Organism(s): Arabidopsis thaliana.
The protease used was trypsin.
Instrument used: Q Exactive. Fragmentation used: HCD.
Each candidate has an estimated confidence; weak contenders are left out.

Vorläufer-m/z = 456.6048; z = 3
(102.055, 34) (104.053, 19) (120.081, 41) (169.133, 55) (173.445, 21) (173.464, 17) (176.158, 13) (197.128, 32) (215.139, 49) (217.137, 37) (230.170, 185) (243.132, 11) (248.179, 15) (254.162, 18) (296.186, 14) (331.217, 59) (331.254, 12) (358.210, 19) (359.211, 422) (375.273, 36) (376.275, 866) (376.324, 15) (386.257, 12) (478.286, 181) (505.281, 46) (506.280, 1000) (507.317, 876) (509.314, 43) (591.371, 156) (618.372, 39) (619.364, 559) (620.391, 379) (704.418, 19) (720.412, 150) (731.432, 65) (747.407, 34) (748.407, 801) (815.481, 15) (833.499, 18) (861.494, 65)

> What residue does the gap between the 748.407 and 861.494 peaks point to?
The gap amounts to 113.087; the matching residue is leucine or isoleucine (L/I) at residue mass 113.084.

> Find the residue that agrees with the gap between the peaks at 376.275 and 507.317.
The residue matching the gap of 131.042 is methionine (M), residue mass 131.040.

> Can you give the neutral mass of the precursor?
Result 1366.793 Da; calc: (m/z − 1.00728) × 3.

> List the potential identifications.
(tmt)-EFIELMK(tmt)
Confidence: high, 98%
Close rivals: none

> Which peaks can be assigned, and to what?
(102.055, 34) [immonium E] (104.053, 19) [immonium M] (120.081, 41) [immonium F] (169.133, 55) [unassigned] (173.445, 21) [unassigned] (173.464, 17) [unassigned] (176.158, 13) [unassigned] (197.128, 32) [unassigned] (215.139, 49) [int(IE-CO)] (217.137, 37) [unassigned] (230.170, 185) [tag ion] (243.132, 11) [int(IE)] (248.179, 15) [unassigned] (254.162, 18) [y(2)++] (296.186, 14) [unassigned] (331.217, 59) [a(1)] (331.254, 12) [unassigned] (358.210, 19) [unassigned] (359.211, 422) [b(1)] (375.273, 36) [unassigned] (376.275, 866) [y(1)] (376.324, 15) [unassigned] (386.257, 12) [unassigned] (478.286, 181) [a(2)] (505.281, 46) [unassigned] (506.280, 1000) [b(2)] (507.317, 876) [y(2)] (509.314, 43) [unassigned] (591.371, 156) [a(3)] (618.372, 39) [unassigned] (619.364, 559) [b(3)] (620.391, 379) [unassigned] (704.418, 19) [unassigned] (720.412, 150) [a(4)] (731.432, 65) [y(4)-H2O] (747.407, 34) [unassigned] (748.407, 801) [b(4)] (815.481, 15) [unassigned] (833.499, 18) [a(5)] (861.494, 65) [b(5)]

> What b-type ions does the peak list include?
b1, b2, b3, b4 and b5.

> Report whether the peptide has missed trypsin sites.
No site was missed.